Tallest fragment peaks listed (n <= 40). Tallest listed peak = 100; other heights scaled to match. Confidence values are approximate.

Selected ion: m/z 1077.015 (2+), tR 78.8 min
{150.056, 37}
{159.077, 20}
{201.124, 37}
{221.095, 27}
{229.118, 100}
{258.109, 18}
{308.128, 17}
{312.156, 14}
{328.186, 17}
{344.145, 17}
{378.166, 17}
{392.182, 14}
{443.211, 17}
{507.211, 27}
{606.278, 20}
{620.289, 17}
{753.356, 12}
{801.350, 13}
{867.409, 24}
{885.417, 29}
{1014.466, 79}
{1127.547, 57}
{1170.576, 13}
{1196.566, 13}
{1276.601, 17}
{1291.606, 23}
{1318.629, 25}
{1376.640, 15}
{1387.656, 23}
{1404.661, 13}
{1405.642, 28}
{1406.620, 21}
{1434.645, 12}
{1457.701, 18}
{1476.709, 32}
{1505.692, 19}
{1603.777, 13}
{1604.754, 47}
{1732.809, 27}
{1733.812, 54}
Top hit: VEVDYLGGVHTFSAQEISAM
Probability correct: 99%
PTMs: none; Theoretical neutral mass: 2152.0147 Da; Share of listed intensity explained: 48%; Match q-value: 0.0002; Protein: non-chaperonin molecular chaperone ATPase (SMACR_04972, A0A8S8ZGD3); Measured neutral mass: 2152.015 Da; Peptide ends: one end was not made by the enzyme; Order not fixed by the main ion series: V1-E2, G7-T11, F12-S13, A14-Q15
What each peak is: 150.06 [y1]; 201.12 [a2]; 221.10 [y2]; 229.12 [b2]; 308.13 [y3]; 328.19 [b3]; 344.15 [EVD internal]; 378.17 [VDY internal]; 392.18 [DYL internal]; 443.21 [b4]; 507.21 [EVDY internal]; 606.28 [b5]; 1170.58 [b11]; 1404.66 [b13]; 1434.65 [y14]; 1457.70 [b14-H2O]; 1603.78 [b15]; 1732.81 [b16]; 1733.81 [b16 M+1]

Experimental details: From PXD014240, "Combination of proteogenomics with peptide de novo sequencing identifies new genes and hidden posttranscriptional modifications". Source organism: Sordaria macrospora. Sample conditions: strain: R19027 (wild type); genotype: wild type; genome: PRJNA391581; material: mycelium; time: 7 days; medium: BMM liquid medium; method: trypsin digestion, pH 8. The sample was digested using trypsin.